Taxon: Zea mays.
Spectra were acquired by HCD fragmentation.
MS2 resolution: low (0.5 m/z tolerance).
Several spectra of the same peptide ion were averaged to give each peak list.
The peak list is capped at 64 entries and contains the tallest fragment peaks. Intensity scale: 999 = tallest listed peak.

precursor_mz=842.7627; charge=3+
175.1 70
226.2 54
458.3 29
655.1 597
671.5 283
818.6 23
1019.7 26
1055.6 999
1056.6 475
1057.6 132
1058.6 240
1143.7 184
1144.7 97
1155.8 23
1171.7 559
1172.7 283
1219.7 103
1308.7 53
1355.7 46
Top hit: RDNLEPYLGLHYPATDIPQASR
How sure: fairly high
Lower-ranked matches: none
Matched intensity: 89% | Backbone bonds with an ion: 6 of 21
Explained peaks: 175.1 -> y1 | 655.1 -> b11²⁺ | 671.5 -> y6 | 1055.6 -> y10 | 1056.6 -> y10 13C | 1058.6 -> b9 | 1143.7 -> a10 | 1171.7 -> b10 | 1172.7 -> b10 13C | 1308.7 -> b11 | 1355.7 -> y12